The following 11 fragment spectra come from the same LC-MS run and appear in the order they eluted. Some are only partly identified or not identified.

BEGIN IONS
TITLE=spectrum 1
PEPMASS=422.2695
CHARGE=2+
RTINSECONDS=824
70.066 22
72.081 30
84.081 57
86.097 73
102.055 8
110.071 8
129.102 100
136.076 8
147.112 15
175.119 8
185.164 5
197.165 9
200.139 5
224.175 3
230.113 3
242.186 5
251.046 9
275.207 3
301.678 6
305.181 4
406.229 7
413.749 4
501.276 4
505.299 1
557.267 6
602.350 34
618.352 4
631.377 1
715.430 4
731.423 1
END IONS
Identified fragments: none
Ranked matches: no reliable match

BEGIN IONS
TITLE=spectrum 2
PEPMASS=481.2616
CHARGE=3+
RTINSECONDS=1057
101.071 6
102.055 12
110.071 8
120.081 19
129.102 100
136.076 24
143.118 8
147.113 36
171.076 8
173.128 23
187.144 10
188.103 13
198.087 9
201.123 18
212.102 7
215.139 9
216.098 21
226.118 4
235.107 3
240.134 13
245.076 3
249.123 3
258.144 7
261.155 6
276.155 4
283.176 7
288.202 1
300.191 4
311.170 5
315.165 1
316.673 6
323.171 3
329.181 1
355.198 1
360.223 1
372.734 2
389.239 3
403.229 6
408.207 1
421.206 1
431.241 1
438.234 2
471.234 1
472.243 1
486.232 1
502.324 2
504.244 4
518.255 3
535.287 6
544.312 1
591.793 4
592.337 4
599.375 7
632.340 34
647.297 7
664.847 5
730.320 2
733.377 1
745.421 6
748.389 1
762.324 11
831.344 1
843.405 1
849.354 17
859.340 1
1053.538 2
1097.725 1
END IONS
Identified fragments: none
Ranked matches: no peptide assigned

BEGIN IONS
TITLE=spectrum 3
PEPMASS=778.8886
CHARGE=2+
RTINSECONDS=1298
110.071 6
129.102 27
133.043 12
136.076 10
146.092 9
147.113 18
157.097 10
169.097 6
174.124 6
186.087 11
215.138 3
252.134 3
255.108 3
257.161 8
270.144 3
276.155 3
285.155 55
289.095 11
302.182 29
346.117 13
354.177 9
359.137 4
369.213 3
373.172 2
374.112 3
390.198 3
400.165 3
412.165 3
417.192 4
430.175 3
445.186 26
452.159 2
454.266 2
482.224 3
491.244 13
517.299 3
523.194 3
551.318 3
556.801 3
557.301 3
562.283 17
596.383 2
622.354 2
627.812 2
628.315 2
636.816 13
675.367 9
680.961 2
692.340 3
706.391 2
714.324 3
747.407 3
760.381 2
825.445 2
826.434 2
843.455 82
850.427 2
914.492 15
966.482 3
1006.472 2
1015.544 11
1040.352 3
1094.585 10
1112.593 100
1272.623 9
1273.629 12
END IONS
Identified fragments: none
Ranked matches: no confident match

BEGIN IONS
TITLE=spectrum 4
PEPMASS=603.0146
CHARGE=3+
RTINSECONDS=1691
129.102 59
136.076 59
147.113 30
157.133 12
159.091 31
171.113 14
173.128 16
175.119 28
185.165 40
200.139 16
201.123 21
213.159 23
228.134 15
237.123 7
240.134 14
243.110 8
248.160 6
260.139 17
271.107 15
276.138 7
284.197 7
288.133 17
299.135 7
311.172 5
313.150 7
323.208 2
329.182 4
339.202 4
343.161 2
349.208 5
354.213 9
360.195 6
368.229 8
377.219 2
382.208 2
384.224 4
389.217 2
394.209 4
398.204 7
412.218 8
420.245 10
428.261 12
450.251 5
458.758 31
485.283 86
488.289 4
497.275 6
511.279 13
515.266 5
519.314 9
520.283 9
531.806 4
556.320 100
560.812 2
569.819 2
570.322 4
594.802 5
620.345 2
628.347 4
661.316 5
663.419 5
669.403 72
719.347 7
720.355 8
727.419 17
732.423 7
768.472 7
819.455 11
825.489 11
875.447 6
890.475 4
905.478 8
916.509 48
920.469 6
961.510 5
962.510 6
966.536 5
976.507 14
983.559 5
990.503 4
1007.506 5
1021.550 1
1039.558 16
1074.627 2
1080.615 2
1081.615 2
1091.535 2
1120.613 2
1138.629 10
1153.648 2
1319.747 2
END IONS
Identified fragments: none
Ranked matches: unidentified

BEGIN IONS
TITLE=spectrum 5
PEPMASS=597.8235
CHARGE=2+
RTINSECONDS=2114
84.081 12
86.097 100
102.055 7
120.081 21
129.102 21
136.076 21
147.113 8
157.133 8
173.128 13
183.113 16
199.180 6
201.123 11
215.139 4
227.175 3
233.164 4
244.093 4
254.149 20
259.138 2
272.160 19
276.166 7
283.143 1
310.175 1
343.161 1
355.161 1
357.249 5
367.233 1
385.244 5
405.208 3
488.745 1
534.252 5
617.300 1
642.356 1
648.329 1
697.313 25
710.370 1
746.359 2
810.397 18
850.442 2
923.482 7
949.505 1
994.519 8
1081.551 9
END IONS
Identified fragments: none
Ranked matches: unknown

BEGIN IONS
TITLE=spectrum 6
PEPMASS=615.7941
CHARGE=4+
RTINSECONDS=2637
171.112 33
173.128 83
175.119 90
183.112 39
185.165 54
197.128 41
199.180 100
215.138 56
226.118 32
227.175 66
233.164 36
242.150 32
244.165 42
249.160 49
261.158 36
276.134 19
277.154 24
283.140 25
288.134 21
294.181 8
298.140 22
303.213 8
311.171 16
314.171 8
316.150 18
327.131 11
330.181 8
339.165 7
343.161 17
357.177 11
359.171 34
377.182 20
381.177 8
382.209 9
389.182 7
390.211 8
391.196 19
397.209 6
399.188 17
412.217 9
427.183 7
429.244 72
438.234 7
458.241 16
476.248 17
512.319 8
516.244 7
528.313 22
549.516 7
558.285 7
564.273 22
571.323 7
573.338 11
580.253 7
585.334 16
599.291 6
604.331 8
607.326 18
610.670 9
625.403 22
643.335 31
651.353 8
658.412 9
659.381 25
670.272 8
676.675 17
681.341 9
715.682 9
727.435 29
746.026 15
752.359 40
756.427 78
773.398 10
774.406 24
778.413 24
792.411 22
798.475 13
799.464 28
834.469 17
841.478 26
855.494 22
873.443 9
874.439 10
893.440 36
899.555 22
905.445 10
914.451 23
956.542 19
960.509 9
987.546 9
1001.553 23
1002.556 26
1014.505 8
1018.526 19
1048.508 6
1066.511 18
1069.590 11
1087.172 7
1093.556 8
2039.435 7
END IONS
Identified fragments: none
Ranked matches: no peptide assigned

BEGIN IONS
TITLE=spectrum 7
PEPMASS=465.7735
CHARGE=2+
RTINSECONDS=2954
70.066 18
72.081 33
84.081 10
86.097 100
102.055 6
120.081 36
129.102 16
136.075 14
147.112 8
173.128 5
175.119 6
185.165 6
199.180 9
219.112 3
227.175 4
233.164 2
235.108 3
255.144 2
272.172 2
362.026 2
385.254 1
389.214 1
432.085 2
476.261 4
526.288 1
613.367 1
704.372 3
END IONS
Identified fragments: none
Ranked matches: unassigned

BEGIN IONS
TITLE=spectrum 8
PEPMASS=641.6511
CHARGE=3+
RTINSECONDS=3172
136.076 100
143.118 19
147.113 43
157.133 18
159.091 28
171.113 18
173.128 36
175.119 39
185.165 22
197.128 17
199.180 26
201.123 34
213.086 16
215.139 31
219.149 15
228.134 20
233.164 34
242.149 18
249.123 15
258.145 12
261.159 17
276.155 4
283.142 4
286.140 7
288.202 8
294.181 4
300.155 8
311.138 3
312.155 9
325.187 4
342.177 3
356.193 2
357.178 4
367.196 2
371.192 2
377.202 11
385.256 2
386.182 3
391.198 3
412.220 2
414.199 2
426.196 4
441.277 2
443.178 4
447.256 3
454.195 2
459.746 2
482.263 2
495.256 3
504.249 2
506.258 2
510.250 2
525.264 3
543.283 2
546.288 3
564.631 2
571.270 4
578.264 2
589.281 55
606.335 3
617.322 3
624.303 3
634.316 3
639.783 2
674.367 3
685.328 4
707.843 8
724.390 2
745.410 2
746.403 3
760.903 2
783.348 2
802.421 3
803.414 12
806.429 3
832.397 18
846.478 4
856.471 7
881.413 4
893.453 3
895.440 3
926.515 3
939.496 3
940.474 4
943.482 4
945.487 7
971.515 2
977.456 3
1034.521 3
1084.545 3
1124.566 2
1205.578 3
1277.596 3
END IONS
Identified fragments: none
Ranked matches: none found

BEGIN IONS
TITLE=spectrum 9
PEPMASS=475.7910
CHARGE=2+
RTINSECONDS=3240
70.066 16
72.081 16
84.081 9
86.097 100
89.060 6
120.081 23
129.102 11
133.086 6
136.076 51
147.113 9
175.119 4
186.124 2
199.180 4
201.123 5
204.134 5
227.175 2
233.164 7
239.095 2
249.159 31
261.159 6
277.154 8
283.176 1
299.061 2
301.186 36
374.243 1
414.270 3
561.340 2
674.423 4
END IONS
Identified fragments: none
Ranked matches: unidentified

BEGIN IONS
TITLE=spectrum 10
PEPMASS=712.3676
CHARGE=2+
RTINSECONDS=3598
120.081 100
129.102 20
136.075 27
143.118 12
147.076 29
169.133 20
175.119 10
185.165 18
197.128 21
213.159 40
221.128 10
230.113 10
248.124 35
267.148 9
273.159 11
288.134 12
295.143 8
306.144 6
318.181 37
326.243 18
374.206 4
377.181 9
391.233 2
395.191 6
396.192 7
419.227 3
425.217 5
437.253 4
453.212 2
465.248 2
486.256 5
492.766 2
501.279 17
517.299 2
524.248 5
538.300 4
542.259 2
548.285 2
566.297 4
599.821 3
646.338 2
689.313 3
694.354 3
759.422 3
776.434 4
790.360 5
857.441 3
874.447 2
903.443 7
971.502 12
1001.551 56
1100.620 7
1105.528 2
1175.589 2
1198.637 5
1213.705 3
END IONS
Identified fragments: none
Ranked matches: no reliable match

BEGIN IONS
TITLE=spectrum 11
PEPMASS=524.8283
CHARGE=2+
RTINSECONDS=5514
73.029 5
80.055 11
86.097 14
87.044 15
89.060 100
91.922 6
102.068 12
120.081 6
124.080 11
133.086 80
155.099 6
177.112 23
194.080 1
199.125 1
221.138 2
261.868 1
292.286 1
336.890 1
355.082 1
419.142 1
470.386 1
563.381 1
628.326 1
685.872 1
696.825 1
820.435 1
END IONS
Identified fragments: none
Ranked matches: unknown

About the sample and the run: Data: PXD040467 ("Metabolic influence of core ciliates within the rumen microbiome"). The biological material was derived from Bos taurus. Genome-centric metaproteomics of rumen fluid from lactating dairy cows and goats fed a control hay/concentrate diet or a diet supplemented with corn oil and wheat starch, which lowers methane emission. The study asks what metabolic niches rumen ciliate protozoa occupy relative to bacteria and how diet shifts them; an independent bull feeding dataset was used for validation. Conditions of this sample: material: rumen fluid; extract: SDS lysate, in-gel tryptic digest. Protease used: trypsin. The measurements were made on Q Exactive HF.